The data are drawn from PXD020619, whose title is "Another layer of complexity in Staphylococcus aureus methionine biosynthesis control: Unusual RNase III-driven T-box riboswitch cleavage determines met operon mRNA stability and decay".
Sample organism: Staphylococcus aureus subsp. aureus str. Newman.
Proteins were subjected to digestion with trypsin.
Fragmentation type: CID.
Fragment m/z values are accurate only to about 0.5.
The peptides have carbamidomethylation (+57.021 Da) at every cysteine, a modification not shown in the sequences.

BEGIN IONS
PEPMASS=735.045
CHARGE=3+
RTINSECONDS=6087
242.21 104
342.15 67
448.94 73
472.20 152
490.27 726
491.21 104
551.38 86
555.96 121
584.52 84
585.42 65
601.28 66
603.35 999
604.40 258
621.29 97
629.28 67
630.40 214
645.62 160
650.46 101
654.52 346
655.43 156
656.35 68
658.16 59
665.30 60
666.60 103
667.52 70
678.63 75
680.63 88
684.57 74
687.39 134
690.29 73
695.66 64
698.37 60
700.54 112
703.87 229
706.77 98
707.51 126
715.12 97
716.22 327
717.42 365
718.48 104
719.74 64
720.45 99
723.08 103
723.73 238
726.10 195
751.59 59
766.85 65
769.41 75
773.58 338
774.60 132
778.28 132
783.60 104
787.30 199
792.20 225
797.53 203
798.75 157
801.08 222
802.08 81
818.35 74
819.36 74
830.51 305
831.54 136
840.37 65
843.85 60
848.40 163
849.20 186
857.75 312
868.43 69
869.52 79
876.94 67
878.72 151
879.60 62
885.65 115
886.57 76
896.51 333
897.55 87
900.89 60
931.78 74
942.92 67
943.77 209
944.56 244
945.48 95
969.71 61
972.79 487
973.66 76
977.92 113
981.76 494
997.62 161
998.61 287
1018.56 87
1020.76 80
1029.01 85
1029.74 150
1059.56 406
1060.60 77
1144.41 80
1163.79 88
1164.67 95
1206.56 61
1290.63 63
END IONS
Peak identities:
ion	m/z
y5	490.27
y6 +I	603.35
y8 +GI	773.58
y9 +G	830.51
y10 +N	944.56
y11 +D	1059.56
y12 +F	1206.56
y13++ +T	654.52
y14++ +V	703.87
y17++ +DTI	868.43
y19++ +PE	981.76
b2 +LK	242.21
b7	797.53
b8 +V	896.51
b8++	448.94
b9 +T	997.62
b11++ +FD	630.40
b12++ +N	687.39
b13++ +G	716.22
b15++ +GI	801.08
b16++ +I	857.75
b18++ +GD	943.77
b20++ +GN	1029.01
y7-H2O	698.37
y13-NH3	1290.63
y5 M+1	491.21
y6 M+1	604.40
y8 M+1	774.60
y9 M+1	831.54
b8 M+1	897.55
y10 M+1	945.48
y11 M+1	1060.60
Likeliest peptide: LKPEDTIVTFDNGGIIGDGNK, 99%
Mods: none
Elemental formula: C96H155N25O34
Calculated mass: 2202.1168 Da
Backbone bonds with an ion: 13 of 20
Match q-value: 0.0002
Taxon: Staphylococcus aureus
Neutral mass: 2202.113 Da
Order taken from the database: L1-K2, P3-E4, D5-I7, G14-I15, G17-D18, G19-N20